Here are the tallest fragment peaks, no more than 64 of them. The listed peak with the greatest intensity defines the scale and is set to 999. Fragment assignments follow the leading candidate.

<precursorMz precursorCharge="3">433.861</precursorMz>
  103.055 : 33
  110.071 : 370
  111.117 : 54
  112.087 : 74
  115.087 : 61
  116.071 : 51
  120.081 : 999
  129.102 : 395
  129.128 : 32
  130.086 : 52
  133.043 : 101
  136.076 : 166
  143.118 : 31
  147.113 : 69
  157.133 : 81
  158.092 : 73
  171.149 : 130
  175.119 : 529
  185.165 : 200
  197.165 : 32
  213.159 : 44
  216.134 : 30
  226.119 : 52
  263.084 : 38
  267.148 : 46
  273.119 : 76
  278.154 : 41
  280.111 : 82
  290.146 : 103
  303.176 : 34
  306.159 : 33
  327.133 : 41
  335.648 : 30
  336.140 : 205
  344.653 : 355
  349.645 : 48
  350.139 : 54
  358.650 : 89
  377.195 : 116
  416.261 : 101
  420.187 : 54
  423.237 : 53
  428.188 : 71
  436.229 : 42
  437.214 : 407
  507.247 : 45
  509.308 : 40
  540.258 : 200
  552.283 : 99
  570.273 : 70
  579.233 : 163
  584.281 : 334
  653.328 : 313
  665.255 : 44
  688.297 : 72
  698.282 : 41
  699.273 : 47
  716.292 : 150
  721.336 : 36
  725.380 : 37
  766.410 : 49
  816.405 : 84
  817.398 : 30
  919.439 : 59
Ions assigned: 110.071 immonium H, 112.087 immonium R-NH3, 120.081 immonium F, 133.043 a1+, 158.092 y1-NH3+, 175.119 y1+, 273.119 y2-NH3+, 280.111 a2+, 290.146 y2+, 349.645 b5-H2O++, 350.139 b5-NH3++, 358.650 b5++, 420.187 y3-NH3+, 428.188 prec-NH3+++, 437.214 y3+, 570.273 y8++, 579.233 b4+, 584.281 y4+, 688.297 a5+, 698.282 b5-H2O+, 716.292 b5+, 721.336 y5+
Best hit: C[Carbamidomethyl]FRDHFFDR (very high)
Molecular formula: C58H78N18O15S | Bond coverage: 6 of 8 | Source protein: Asparagine--tRNA ligase, cytoplasmic (NARS1, O43776) | Protein positions: 255-263 | Measured neutral mass: 1298.561 Da | Order taken from the database: F2-D4

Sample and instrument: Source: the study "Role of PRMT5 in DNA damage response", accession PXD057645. This sample is of Homo sapiens origin. Experimental condition: treatment: untreated. Protease used: trypsin. Note that the data were acquired on Orbitrap Exploris 240 with HCD fragmentation.